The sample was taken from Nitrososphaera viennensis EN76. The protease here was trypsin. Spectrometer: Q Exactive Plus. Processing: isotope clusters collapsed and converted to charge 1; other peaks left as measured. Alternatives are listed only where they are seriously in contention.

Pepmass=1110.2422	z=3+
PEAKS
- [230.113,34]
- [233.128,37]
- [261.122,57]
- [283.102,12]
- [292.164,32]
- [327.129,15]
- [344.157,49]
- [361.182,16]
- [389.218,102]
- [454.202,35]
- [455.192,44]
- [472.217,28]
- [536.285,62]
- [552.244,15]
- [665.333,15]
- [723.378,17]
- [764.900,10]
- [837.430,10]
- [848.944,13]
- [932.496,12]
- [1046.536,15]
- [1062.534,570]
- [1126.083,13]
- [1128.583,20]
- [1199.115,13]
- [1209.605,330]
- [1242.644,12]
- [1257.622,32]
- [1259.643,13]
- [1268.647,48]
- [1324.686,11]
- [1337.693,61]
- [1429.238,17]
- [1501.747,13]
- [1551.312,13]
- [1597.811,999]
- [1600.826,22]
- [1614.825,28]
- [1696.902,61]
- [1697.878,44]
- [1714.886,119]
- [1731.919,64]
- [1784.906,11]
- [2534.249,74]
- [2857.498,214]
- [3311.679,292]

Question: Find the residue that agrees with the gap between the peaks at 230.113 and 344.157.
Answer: They sit 114.044 apart, and that matches asparagine (N) (residue mass 114.043).

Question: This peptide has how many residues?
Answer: It has 29 residues.

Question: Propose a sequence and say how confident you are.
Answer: QTNQPLLHNVEGTLSVPYKFPQNGQYTVR - almost certain, 99%

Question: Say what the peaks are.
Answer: y13 = 1597.811 | y9 = 1062.534 | y10 = 1209.605 | y25 = 2857.498 | b16-NH3 = 1714.886 | int(PYK) = 389.218 | b16 = 1731.919 | int(PYKF) = 536.285 | y11 = 1337.693 | int(PY) = 261.122 | b3 = 344.157 | b4-NH3 = 455.192 | int(PY-CO) = 233.128 | b4-H2O = 454.202 | b2 = 230.113 | int(YK) = 292.164 | b11-NH3 = 1257.622 | b15-H2O = 1614.825 | b4 = 472.217 | y28++ = 1600.826 | b10-NH3 = 1128.583 | y25++ = 1429.238 | y6 = 723.378 | b3-NH3 = 327.129 | b5-NH3 = 552.244 | b6-NH3 = 665.333 | b9 = 1046.536 | y21++ = 1199.115 | y14++ = 848.944 | b8 = 932.496 | y7 = 837.430 | b14-NH3++ = 764.900

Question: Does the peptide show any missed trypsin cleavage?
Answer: Number missed: 1, directly after K19.